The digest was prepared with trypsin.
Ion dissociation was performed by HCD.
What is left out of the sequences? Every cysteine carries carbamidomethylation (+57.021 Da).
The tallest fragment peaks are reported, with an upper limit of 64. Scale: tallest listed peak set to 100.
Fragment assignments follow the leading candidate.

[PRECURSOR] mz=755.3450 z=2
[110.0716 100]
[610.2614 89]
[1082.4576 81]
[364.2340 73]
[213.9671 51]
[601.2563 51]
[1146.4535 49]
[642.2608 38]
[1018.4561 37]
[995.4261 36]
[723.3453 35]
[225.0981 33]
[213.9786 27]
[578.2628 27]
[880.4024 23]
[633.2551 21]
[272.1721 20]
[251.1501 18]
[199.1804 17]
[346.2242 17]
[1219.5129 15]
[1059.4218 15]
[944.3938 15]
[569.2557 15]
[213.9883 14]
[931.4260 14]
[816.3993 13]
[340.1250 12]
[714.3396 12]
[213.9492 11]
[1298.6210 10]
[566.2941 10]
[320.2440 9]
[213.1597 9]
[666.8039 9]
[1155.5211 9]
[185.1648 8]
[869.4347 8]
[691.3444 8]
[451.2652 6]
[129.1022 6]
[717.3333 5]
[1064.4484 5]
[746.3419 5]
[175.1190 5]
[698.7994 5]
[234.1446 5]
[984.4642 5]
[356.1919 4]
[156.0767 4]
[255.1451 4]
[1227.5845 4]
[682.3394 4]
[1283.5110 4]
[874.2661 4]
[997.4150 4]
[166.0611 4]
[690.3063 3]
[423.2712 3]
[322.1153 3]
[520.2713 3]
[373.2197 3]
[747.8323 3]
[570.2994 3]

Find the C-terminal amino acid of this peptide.
R, arginine.

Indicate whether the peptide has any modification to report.
Yes, it bears oxidation on M7 and oxidation on M9.

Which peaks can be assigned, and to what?
175.1190 → y1
272.1721 → y2
373.2197 → y3
944.3938 → y7
1059.4218 → y8
1146.4535 → y9
1283.5110 → y10
642.2608 → y10^2
698.7994 → y11^2
364.2340 → b3
451.2652 → b4
566.2941 → b5
255.1451 → y2-NH3
356.1919 → y3-NH3
570.2994 → y5-CH4SO
717.3333 → y6-CH4SO
880.4024 → y7-CH4SO
995.4261 → y8-CH4SO
1082.4576 → y9-CH4SO
1219.5129 → y10-CH4SO
610.2614 → y10-CH4SO^2
633.2551 → y10-H2O^2
666.8039 → y11-CH4SO^2
346.2242 → b3-H2O
199.1804 → a2
423.2712 → a4
723.3453 → precursor-CH4SO^2
746.3419 → precursor-H2O^2
322.1153 → internal HSD-H2O
340.1250 → internal HSD
110.0716 → imm H

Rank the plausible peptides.
LLHSDYM[Oxidation]NM[Oxidation]TPR (0.99)

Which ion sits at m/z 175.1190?
m/z 175.1190 is labelled y1, which refers to the last residue (R), charge 1+.